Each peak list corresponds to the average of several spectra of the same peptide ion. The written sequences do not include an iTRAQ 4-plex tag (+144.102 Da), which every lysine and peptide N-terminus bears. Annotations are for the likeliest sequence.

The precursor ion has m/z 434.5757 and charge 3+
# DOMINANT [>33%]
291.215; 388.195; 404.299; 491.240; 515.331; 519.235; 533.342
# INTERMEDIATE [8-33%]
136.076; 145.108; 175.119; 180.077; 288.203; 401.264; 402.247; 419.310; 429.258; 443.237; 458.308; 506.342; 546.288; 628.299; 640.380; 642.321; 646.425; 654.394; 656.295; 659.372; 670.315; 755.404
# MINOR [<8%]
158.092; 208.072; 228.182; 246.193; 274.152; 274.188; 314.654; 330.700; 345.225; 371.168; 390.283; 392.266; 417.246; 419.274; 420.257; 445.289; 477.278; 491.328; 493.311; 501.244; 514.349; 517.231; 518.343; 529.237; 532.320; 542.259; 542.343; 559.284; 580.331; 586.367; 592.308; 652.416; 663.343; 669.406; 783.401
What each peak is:
whole tag	145.108
b1	274.152
y1-NH3	274.188
y1	291.215
b2-NH3	371.168
b2	388.195
y2	404.299
a3	491.240
y3-H2O	515.331
b3	519.235
y3	533.342
a4	628.299
y4	646.425
b4	656.295
ID: ENMHIELK
Confidence: 99%
PTMs: only the fixed ones
Share of listed intensity explained: 54%
Cleavages seen: 7 of 7
Residues whose order the peaks leave open: none

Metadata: Sample: Plasmodium falciparum. MS/MS fragmentation: HCD.